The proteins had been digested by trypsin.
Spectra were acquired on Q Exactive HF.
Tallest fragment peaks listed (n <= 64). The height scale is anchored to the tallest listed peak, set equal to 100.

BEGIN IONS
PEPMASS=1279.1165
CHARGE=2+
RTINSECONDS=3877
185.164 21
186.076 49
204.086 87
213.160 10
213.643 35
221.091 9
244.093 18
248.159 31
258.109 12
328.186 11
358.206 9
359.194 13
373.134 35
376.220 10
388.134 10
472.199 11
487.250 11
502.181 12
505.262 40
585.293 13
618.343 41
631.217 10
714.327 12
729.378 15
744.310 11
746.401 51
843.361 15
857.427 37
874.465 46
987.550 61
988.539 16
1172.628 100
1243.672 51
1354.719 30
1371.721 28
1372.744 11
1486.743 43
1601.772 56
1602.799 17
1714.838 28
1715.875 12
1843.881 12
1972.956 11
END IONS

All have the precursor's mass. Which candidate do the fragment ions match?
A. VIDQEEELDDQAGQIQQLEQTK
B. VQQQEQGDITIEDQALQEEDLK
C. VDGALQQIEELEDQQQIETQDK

A, which is VIDQEEELDDQAGQIQQLEQTK. b and y ions with a match: 20 for A, 1 for B and 0 for C.

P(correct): 99%
Annotated peaks: 248.159: y2 | 376.220: y3 | 505.262: y4 | 618.343: y5 | 746.401: y6 | 874.465: y7 | 987.550: y8 | 1172.628: y10 | 1243.672: y11 | 1371.721: y12 | 1486.743: y13 | 1601.772: y14 | 1714.838: y15 | 1843.881: y16 | 1972.956: y17 | 213.160: b2 | 328.186: b3 | 585.293: b5 | 714.327: b6 | 843.361: b7 | 358.206: y3-H2O | 359.194: y3-NH3 | 487.250: y4-H2O | 729.378: y6-NH3 | 857.427: y7-NH3 | 1354.719: y12-NH3 | 185.164: a2 | 244.093: internal-DQ | 258.109: internal-QE | 373.134: internal-DQE | 388.134: internal-EEE | 502.181: internal-DQEE